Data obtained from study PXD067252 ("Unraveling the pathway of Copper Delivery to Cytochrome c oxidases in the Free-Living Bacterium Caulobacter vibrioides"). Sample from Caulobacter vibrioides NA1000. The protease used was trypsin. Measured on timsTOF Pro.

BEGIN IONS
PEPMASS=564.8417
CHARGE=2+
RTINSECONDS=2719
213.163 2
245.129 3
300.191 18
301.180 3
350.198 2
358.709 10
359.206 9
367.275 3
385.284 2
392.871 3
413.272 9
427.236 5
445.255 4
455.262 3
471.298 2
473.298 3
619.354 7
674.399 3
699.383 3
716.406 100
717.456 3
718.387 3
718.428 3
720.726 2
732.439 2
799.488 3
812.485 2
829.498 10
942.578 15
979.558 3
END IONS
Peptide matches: {"SVLLPFLSPR": "very strong"}
Molecular formula: C54H89N13O13; Mass error: -1.3 ppm; Matched intensity: 83%
Peak annotations: 245.13 (internal-PF) | 300.19 (b3) | 301.18 (y5-H2O++) | 350.20 (y6-NH3++) | 358.71 (y6++) | 359.21 (y3) | 385.28 (a4) | 413.27 (b4) | 455.26 (y4-NH3) | 471.30 (internal-LLPF) | 619.35 (y5) | 699.38 (y6-NH3) | 716.41 (y6) | 829.50 (y7) | 942.58 (y8)